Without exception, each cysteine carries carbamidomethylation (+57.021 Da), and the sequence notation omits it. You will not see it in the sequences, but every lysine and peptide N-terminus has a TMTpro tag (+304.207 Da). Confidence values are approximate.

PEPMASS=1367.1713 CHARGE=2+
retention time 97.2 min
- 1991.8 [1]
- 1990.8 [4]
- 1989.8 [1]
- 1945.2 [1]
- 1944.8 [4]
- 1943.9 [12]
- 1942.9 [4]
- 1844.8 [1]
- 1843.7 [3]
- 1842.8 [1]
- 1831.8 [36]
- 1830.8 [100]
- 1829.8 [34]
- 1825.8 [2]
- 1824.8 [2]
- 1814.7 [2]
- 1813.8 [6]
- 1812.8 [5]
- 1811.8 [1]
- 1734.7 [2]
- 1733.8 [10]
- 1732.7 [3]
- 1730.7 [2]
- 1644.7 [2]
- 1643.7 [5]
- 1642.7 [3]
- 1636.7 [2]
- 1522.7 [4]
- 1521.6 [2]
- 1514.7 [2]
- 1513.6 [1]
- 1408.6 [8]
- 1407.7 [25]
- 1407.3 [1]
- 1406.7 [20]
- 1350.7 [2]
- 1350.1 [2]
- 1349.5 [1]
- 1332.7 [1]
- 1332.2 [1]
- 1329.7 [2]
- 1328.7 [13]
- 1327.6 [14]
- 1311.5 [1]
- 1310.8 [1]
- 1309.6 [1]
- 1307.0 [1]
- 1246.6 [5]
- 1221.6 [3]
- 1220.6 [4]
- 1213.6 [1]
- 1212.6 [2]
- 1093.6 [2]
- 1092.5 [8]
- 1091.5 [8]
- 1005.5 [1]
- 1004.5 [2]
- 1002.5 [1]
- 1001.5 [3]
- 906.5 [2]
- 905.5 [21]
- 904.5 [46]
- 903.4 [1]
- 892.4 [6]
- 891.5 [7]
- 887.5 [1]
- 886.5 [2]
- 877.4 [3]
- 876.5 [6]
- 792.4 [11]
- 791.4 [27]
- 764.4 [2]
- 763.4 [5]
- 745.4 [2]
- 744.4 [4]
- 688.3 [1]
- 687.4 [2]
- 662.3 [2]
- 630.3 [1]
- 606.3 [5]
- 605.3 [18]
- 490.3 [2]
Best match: GQDGELPPNDWESIFGGPAWTR (high, 90%)
PTMs: only the fixed ones; Formula: C117[13C]7H178N30[15N]2O38; Theoretical neutral mass: 2732.3155 Da; Matched intensity: 50%; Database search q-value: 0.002; Protein match: Alpha-glucosidase (KY5_2226, A0A291Q728); Taxon: Streptomyces formicae
Annotation:
b3+ 605.3
b3+ isotope 606.3
y5+ 630.3
y6+ 687.4
y7+ 744.4
y7+ isotope 745.4
a5+ 763.4
b5+ 791.4
b5+ isotope 792.4
a6+ 876.5
b6-H2O+ 886.5
y8+ 891.5
b6+ 904.5
b6+ isotope 905.5
b7+ 1001.5
b7+ isotope 1002.5
y9+ 1004.5
y9+ isotope 1005.5
y10+ 1091.5
y11+ 1220.6
y11+ isotope 1221.6
b10+ 1327.6
b10+ isotope 1328.7
y12+ 1406.7
b12+ 1642.7
y15+ 1732.7
y16-NH3+ 1812.8
y16-NH3+ isotope 1813.8
b14-NH3+ 1825.8
y16+ 1829.8
y17+ 1942.9

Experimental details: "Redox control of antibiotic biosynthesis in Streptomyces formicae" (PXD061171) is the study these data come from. Sample organism: Streptomyces formicae. The sample: material: whole-cell biomass; medium: SFM agar; time: 5 days growth. Protein digestion was performed with trypsin. The peptide ions were fragmented by CID; the mass spectrometer was Orbitrap Eclipse. MS2 resolution: low (0.5 m/z tolerance).